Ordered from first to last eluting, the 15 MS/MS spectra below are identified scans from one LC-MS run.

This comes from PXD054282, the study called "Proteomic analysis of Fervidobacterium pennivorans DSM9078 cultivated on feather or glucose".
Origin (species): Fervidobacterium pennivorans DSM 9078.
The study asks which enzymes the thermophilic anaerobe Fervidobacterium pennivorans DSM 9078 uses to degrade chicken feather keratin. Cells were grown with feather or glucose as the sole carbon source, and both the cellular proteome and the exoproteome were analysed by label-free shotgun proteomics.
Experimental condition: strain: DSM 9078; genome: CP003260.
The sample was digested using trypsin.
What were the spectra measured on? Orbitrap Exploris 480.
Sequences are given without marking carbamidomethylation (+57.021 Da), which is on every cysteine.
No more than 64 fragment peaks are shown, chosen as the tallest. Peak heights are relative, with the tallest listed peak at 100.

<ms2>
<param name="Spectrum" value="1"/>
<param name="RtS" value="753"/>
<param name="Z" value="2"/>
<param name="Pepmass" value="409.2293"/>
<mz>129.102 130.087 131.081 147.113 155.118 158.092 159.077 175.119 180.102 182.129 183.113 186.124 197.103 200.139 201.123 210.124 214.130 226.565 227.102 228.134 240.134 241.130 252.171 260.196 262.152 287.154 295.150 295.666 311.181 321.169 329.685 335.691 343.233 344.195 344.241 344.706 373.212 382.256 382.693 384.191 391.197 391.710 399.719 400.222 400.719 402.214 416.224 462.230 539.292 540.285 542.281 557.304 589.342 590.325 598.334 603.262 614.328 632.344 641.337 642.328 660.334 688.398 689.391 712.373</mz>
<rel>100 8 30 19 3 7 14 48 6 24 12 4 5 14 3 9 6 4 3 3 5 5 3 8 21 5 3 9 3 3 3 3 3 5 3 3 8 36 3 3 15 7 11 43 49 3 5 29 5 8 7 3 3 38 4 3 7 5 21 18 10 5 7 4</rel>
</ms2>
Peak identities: {"y1 +R": 175.12, "y2 +S": 262.15, "y3 +E": 391.20, "y4 +A": 462.23, "y5 +K": 590.33, "y5 2+": 295.67, "y6 +V": 689.39, "b2 +QV": 228.13, "y1-NH3": 158.09, "y5-NH3 2+": 287.15, "b2-H2O": 210.12, "a2": 200.14, "prec-H2O 2+": 400.22, "prec-NH3 2+": 400.72}
Proposed sequence: QVKAESR
Posterior probability: 0.99
Bond coverage: 6 of 6 | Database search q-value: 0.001

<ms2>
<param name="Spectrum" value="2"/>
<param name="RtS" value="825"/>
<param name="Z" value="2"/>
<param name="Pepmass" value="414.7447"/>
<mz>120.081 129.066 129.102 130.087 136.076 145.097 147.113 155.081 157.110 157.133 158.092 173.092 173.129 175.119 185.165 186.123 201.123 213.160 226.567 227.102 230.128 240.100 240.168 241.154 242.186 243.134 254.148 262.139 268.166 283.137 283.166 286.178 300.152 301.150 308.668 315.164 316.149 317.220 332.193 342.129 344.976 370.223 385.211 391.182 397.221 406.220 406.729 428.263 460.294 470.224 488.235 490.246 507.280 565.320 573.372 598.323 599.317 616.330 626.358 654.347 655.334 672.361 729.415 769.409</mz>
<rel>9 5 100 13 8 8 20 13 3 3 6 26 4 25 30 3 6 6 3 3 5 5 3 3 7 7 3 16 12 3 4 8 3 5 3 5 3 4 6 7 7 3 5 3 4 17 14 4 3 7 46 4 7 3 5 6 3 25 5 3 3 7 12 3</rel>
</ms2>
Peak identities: {"y1 +K": 147.11, "y2 +D": 262.14, "y3 +E": 391.18, "y4 +P": 488.24, "y5 +K": 616.33, "y5 2+": 308.67, "y6 +L": 729.42, "b2 +VL": 213.16, "y1-H2O": 129.10, "y1-NH3": 130.09, "y4-H2O": 470.22, "y5-H2O": 598.32, "y5-NH3 2+": 300.15, "a2": 185.17, "int(PED)": 342.13}
Proposed sequence: VLKPEDK
Posterior probability: 0.99
Bond coverage: 6 of 6 | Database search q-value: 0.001

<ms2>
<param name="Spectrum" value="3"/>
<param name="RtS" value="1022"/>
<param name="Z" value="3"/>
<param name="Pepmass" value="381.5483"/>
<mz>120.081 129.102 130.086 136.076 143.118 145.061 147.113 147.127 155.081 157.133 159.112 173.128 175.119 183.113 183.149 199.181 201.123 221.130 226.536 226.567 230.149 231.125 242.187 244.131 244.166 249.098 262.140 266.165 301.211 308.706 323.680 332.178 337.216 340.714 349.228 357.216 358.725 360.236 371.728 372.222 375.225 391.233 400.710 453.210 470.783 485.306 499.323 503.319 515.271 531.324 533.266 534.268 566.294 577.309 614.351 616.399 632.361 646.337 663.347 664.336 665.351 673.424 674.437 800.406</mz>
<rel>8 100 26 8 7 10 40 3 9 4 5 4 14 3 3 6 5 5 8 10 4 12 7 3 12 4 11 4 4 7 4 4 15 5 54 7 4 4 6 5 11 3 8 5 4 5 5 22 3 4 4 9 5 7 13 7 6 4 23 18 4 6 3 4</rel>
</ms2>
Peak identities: {"y1 +R": 175.12, "y3 +YD": 453.21, "y4 +L": 566.29, "y5 +P": 663.35, "y5 2+": 332.18, "y6 +H": 800.41, "y6 2+": 400.71, "immonium Y": 136.08}
Proposed sequence: LTKHPLYDR
Posterior probability: 0.90
Bond coverage: 5 of 8 | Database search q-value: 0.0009
Likely co-fragmented peptide: SGIKIDK (2+, m/z 380.73): b2 145.06, y1 147.11, y2 262.14, y3 375.23, b5 499.32, y4 503.32, b6 614.35, y5 616.40, y6 673.42

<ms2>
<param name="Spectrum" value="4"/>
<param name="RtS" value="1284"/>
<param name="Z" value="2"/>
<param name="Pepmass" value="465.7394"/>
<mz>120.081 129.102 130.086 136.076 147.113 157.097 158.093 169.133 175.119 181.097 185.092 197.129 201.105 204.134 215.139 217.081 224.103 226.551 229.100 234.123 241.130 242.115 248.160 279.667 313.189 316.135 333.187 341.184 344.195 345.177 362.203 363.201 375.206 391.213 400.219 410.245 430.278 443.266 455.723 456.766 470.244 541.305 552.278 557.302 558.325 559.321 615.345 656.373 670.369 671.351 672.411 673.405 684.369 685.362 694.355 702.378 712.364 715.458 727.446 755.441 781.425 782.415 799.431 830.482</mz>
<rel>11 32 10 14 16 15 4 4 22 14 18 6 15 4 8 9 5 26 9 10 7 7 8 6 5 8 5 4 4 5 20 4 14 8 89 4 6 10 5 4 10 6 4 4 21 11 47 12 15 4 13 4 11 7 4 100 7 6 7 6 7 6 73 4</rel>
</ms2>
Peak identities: {"y1 +K": 147.11, "y2 +T": 248.16, "y3 +N": 362.20, "y5 +PV": 558.33, "y5 2+": 279.67, "y6 +G": 615.35, "y7 +S": 702.38, "y8 +P": 799.43, "y8 2+": 400.22, "b2 +MP": 229.10, "b3 +S": 316.14, "y1-H2O": 129.10, "y1-NH3": 130.09, "y3-H2O": 344.20, "y3-NH3": 345.18, "y4-H2O": 443.27, "y7-H2O": 684.37, "y8-H2O": 781.43, "y8-H2O 2+": 391.21, "a2": 201.11, "int(PS-CO)": 157.10, "int(PV-CO)": 169.13, "int(PS)": 185.09, "int(PV)": 197.13, "int(PSG-H2O)": 224.10, "int(PSG)": 242.12, "int(SGPV)": 341.18, "int(PSGPVN)": 552.28}
Proposed sequence: MPSGPVNTK
Posterior probability: 0.99
Bond coverage: 7 of 8 | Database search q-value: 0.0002
Likely co-fragmented peptide: TRLEGVVR (2+, m/z 465.28): y1 175.12, y4 430.28, b5 557.30, y5 559.32, b6 656.37, b7 755.44

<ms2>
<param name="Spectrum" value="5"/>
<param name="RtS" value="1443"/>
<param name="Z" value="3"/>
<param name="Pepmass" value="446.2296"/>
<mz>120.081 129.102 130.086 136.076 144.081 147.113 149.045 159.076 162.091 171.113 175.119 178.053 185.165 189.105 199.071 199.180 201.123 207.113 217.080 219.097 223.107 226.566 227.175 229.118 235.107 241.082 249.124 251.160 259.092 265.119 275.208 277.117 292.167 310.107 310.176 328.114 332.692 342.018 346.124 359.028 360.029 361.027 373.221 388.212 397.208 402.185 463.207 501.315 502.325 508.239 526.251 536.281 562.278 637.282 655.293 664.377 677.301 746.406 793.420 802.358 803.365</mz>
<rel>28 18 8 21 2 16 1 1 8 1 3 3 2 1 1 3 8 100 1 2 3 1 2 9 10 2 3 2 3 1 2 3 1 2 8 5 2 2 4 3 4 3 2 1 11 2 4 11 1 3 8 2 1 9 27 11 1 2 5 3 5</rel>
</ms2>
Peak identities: {"y1 +K": 147.11, "y2 +K": 275.21, "y6": 746.41, "b2 +LG": 171.11, "y1-H2O": 129.10, "y1-NH3": 130.09, "immonium Y": 136.08}
Proposed sequence: LGEYQNEIDKK
Posterior probability: 0.90
Bond coverage: 4 of 10 | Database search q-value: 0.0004
Likely co-fragmented peptide: SFEESYK (2+, m/z 445.20): b2 235.11, y2 310.18, y3 397.21, y4 526.25, y5 655.29, y6 802.36

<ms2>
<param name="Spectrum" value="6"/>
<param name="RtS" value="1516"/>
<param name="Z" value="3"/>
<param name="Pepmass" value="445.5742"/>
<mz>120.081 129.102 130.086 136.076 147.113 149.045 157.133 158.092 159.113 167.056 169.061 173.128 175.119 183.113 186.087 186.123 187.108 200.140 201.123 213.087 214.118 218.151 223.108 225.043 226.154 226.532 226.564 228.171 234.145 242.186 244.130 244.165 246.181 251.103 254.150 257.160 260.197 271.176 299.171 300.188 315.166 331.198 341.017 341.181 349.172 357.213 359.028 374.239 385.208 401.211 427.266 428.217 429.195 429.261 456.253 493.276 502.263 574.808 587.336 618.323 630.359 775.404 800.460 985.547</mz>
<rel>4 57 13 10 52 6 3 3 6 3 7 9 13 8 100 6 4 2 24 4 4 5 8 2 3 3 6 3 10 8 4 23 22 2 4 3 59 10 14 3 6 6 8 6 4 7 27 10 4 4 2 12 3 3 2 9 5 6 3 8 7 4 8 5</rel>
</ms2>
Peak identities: {"y1 +R": 175.12, "y3 +PE": 401.21, "y4 +T": 502.26, "y5 +K": 630.36, "y7 +GL": 800.46, "y9 +GQ": 985.55, "y9 2+": 493.28, "y10 2+ +Y": 574.81, "y11 2+ +S": 618.32, "b2 +VS": 187.11, "y1-NH3": 158.09, "y8-NH3 2+": 456.25, "a2": 159.11, "immonium Y": 136.08}
Proposed sequence: VSYGQGLKTPER
Posterior probability: 0.90
Bond coverage: 8 of 11 | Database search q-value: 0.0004

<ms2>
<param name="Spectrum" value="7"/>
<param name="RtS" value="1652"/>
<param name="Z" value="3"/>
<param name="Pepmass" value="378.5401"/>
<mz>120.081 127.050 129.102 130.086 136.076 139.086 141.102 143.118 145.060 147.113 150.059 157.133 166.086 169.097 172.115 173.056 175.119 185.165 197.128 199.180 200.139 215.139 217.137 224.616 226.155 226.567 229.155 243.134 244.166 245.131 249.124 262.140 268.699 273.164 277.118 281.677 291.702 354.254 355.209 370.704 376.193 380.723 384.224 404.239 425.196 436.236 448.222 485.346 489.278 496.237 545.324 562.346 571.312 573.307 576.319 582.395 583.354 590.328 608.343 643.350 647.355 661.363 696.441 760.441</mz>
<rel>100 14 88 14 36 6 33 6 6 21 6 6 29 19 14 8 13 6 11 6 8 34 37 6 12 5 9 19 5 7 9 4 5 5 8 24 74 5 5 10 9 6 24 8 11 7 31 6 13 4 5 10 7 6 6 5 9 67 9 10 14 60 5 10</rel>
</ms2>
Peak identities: {"y1 +K": 147.11, "y4 +PGM(ox)": 448.22, "y4 2+": 224.62, "y5 +K": 576.32, "y6 +A": 647.36, "y7 +I": 760.44, "y7 2+": 380.72, "b2 +ML": 245.13, "y1-H2O": 129.10, "y1-NH3": 130.09, "y2-NH3": 277.12, "y4-CH4SO": 384.22, "y6-CH4SO": 583.35, "y7-CH4SO": 696.44, "y8-H2O 2+": 436.24, "a2": 217.14}
Proposed sequence: MLEIAKPGM(ox)K
Posterior probability: 0.99
Bond coverage: 6 of 9 | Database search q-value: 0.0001

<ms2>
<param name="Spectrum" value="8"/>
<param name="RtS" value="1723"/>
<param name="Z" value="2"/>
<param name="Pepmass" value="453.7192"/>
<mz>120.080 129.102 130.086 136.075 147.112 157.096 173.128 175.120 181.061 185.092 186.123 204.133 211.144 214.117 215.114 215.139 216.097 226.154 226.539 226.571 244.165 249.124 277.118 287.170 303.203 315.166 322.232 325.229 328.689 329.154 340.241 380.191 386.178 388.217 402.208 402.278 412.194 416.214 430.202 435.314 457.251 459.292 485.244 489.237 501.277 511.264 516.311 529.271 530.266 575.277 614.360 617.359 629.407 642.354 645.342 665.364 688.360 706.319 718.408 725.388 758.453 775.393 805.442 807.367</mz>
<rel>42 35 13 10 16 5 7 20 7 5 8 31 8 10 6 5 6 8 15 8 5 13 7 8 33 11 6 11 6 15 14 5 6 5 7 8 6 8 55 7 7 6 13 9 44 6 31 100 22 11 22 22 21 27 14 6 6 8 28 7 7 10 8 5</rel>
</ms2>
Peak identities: {"y1 +R": 175.12, "y5": 575.28, "y6 +I": 688.36, "y7 +S": 775.39}
Proposed sequence: MSIEEAAR
Posterior probability: 0.90
Bond coverage: 4 of 7 | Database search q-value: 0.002
Likely co-fragmented peptide: RGDTVITTGGVVGK (3+, m/z 453.92): y1 147.11, y2 204.13, y3 303.20, b3 329.15, b4 430.20, y5 459.29, y6 516.31, b5 529.27, y7 617.36, b6 642.35, y8 718.41

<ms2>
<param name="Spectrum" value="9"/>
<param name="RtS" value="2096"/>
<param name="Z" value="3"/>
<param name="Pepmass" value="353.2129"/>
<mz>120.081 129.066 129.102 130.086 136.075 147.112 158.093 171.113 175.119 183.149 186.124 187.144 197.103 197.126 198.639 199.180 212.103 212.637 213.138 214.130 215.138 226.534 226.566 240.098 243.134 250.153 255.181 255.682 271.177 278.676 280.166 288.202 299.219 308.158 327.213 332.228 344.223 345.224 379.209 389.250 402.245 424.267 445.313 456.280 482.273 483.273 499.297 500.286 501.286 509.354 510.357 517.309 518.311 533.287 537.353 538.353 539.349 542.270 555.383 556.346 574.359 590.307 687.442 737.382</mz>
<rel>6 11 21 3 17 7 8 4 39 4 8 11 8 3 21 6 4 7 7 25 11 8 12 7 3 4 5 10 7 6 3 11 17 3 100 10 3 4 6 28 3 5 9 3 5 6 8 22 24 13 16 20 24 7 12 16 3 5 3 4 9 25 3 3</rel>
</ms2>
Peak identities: {"y1 +K": 147.11, "y3 +GK": 332.23, "y4 +L": 445.31, "y5 +E": 574.36, "y6 +L": 687.44, "y6 2+": 344.22, "y1-H2O": 129.10, "y1-NH3": 130.09, "y5-H2O": 556.35, "y5-H2O 2+": 278.68, "y8-NH3 2+": 456.28, "b2-H2O": 240.10}
Proposed sequence: EQLLELGKK
Posterior probability: 0.90
Bond coverage: 5 of 8 | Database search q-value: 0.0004
Likely co-fragmented peptide: GRLPLQTLR (3+, m/z 351.89): y1 175.12, b2 214.13, y2 288.20, b3 327.21, y3 389.25, b4 424.27, y4 517.31, b5 537.35

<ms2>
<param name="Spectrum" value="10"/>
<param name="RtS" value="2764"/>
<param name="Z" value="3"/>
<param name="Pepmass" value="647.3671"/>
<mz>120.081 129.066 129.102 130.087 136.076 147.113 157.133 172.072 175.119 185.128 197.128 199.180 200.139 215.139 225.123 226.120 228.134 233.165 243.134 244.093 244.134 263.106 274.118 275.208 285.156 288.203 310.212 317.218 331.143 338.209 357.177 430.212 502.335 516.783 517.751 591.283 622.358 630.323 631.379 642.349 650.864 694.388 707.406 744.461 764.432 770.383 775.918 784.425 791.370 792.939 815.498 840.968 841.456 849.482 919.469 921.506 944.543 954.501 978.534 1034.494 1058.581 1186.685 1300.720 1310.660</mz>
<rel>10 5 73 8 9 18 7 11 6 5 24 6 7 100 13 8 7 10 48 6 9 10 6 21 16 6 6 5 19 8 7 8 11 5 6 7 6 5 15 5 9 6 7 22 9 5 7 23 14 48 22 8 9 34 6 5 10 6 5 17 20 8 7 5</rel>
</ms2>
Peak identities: {"y1 +K": 147.11, "y2 +K": 275.21, "y4 +NI": 502.34, "y5 +E": 631.38, "y6 +L": 744.46, "y7 +A": 815.50, "y8 +E": 944.54, "y9 +N": 1058.58, "y10 +K": 1186.69, "y11 +N": 1300.72, "y11 2+": 650.86, "y12 2+ +L": 707.41, "y13 2+ +N": 764.43, "y14 2+ +G": 792.94, "y15 2+ +I": 849.48, "b2 +EL": 243.13, "y1-H2O": 129.10, "y1-NH3": 130.09, "y11-NH3 2+": 642.35, "y14-NH3 2+": 784.43, "y15-NH3 2+": 840.97, "b2-H2O": 225.12, "b3-H2O": 338.21, "b6-H2O": 622.36, "b9-H2O": 978.53, "a2": 215.14, "int(AL-CO)": 157.13, "int(GN)": 172.07, "int(AL)": 185.13, "int(NL-CO)": 200.14, "int(NL)": 228.13, "int(NE)": 244.09, "int(IGN)": 285.16, "int(LEN)": 357.18}
Proposed sequence: ELIGNLNKNEALENIKK
Posterior probability: 0.99
Bond coverage: 14 of 16 | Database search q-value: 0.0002

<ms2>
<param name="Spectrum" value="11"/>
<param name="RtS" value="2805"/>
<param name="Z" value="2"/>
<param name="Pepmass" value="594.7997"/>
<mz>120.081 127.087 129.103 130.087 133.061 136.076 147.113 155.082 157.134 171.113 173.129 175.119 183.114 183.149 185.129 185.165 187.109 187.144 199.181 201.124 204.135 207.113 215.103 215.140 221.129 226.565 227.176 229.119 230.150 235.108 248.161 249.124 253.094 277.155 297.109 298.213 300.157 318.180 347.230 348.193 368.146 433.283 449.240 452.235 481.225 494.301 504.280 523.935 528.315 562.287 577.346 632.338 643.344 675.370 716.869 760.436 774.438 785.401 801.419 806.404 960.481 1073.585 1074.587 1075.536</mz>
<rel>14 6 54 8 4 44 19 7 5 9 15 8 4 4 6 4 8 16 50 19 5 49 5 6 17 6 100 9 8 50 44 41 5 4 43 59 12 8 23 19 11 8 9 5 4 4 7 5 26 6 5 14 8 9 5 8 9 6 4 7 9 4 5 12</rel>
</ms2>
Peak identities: {"y1 +K": 147.11, "y2 +G": 204.14, "y3 +N": 318.18, "y5 +PI": 528.32, "y6 +D": 643.34, "y7 +Y": 806.40, "y8 2+ +P": 452.24, "y9 +G": 960.48, "b2 +ID": 229.12, "y1-H2O": 129.10, "y1-NH3": 130.09, "y2-NH3": 187.11, "a2": 201.12, "immonium Y": 136.08}
Proposed sequence: IDGPYDPINGK
Posterior probability: 0.99
Bond coverage: 8 of 10 | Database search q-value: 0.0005
Likely co-fragmented peptide: IGEIVIAQSEK (2+, m/z 593.84): b2 171.11, b3 300.16, y5 562.29, y6 675.37, y7 774.44, y10 1073.59

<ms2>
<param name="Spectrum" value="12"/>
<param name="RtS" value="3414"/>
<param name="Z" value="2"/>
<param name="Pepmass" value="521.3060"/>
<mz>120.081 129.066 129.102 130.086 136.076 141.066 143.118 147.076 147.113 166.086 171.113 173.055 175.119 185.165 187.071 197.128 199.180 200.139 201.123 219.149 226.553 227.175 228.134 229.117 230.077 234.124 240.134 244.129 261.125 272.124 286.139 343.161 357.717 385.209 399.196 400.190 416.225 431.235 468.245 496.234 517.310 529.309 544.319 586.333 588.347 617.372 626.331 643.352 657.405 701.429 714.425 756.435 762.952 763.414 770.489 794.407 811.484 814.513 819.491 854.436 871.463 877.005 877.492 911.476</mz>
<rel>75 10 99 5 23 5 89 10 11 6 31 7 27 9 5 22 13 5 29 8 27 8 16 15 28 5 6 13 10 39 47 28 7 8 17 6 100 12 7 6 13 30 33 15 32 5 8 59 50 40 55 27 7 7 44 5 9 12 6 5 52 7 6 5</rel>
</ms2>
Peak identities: {"y1 +R": 175.12, "y4 +NAA": 431.24, "y5 +I": 544.32, "y6 +I": 657.41, "y7 +I": 770.49, "b2 +DG": 173.06, "b3 +V": 272.12, "b4 +I": 385.21, "a3": 244.13}
Proposed sequence: DGVIIINAAR
Posterior probability: 0.99
Bond coverage: 6 of 9 | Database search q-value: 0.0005
Likely co-fragmented peptide: GIDLNIPSGR (2+, m/z 521.29): b2 171.11, b3 286.14, y4 416.23, y5 529.31, y6 643.35, y7 756.44, y8 871.46

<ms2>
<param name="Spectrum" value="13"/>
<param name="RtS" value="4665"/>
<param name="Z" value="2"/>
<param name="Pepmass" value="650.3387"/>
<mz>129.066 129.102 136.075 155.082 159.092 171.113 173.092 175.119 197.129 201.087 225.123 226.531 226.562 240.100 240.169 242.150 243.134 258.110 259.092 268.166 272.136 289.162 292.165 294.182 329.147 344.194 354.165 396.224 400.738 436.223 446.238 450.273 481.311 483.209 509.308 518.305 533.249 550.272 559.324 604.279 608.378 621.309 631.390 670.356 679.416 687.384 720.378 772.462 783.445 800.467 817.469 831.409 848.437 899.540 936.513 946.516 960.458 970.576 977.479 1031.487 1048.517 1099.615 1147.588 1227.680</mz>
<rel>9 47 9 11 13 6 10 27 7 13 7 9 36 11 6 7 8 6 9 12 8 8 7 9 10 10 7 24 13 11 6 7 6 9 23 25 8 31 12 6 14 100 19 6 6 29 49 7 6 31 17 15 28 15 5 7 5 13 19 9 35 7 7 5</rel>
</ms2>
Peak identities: {"y1 +R": 175.12, "y4 +SQK": 518.31, "y5 +L": 631.39, "y6 +W": 817.47, "y7 +E": 946.52, "b2 +(pyro)-QL": 225.12, "b3 +E": 354.17, "b4 +E": 483.21, "a2": 197.13, "immonium W": 159.09}
Proposed sequence: (pyro)-QLEEWLSQKR
Posterior probability: 0.90
Bond coverage: 6 of 9 | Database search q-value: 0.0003
Likely co-fragmented peptide: KYPGIQLVAEQVANFNR (3+, m/z 649.69): y2 289.16, b2 292.17, b4 446.24, y4 550.27, b5 559.32, y5 621.31, b6 687.38, y6 720.38, b7 800.47, y7 848.44, b8 899.54, b9 970.58, y8 977.48, y9 1048.52, b10 1099.62, y10 1147.59, b11 1227.68

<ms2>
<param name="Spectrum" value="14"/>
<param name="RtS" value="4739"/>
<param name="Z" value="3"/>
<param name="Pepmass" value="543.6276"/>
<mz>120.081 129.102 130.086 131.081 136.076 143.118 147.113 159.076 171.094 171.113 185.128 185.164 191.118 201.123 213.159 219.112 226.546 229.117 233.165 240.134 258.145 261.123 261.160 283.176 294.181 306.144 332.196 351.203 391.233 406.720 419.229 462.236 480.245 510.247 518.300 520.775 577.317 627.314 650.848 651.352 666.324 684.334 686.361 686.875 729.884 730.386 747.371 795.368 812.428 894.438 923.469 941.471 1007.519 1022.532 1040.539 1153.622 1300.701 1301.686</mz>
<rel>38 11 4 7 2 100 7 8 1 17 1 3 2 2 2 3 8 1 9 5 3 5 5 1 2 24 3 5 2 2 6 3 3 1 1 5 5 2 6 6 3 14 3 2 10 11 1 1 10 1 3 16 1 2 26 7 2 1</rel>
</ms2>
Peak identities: {"y1 +K": 147.11, "y2 +F": 294.18, "y3 +G": 351.20, "y4 +E": 480.25, "y5 +F": 627.31, "y6 +G": 684.33, "y7 +K": 812.43, "y7 2+": 406.72, "y8 +E": 941.47, "y9 +V": 1040.54, "y9 2+": 520.78, "y10 +I": 1153.62, "y10 2+": 577.32, "y11 +F": 1300.70, "y11 2+": 650.85, "y12 2+ +A": 686.36, "y13 2+ +S": 729.88, "b2 +GI": 171.11, "b3 +S": 258.15, "y1-H2O": 129.10, "y1-NH3": 130.09, "y4-H2O": 462.24, "y6-H2O": 666.32, "y8-H2O": 923.47, "y9-H2O": 1022.53, "b3-H2O": 240.13, "a2": 143.12, "int(SA-CO)": 131.08, "int(SA)": 159.08, "int(IV-CO)": 185.16, "int(AF-CO)": 191.12, "int(IS)": 201.12, "int(IV)": 213.16, "int(AF)": 219.11, "int(VE)": 229.12, "int(FI-CO)": 233.17, "int(FI)": 261.16, "int(SAF)": 306.14, "int(AFI)": 332.20, "int(ISAF)": 419.23, "immonium F": 120.08, "y11 2+ iso1": 651.35, "y13 2+ iso1": 730.39}
Proposed sequence: GISAFIVEKGFEGFK
Posterior probability: 0.99
Bond coverage: 13 of 14 | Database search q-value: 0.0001

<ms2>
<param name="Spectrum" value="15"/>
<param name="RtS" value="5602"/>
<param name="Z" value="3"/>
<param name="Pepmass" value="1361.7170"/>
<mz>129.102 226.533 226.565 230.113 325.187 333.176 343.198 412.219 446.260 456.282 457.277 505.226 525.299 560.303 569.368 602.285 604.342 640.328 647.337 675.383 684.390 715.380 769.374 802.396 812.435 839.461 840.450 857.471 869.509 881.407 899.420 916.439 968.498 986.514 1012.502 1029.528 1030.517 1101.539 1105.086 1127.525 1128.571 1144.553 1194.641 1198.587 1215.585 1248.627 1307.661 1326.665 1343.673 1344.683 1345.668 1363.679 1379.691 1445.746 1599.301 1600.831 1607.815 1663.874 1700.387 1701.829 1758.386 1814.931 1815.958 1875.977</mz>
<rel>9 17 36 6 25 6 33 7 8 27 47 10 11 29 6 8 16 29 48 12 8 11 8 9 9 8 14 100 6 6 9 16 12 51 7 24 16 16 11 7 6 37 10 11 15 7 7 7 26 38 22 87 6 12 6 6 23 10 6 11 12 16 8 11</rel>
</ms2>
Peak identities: {"y4": 457.28, "y5 +F": 604.34, "y6 +A": 675.38, "y7 +H": 812.44, "y16": 1663.87, "y18 +PD": 1875.98, "y29 2+": 1607.82, "y31 2+ +GK": 1700.39, "b3 +ITQ": 343.20, "b4 +I": 456.28, "b5 +L": 569.37, "b6 +D": 684.39, "b8 +GK": 869.51, "y1-H2O": 129.10, "y29-NH3 2+": 1599.30, "b3-H2O": 325.19}
Proposed sequence: ITQILDGKPLDYLIINHMEPDHSGAISSIVHAFPNVK
Posterior probability: 0.90
Bond coverage: 11 of 36 | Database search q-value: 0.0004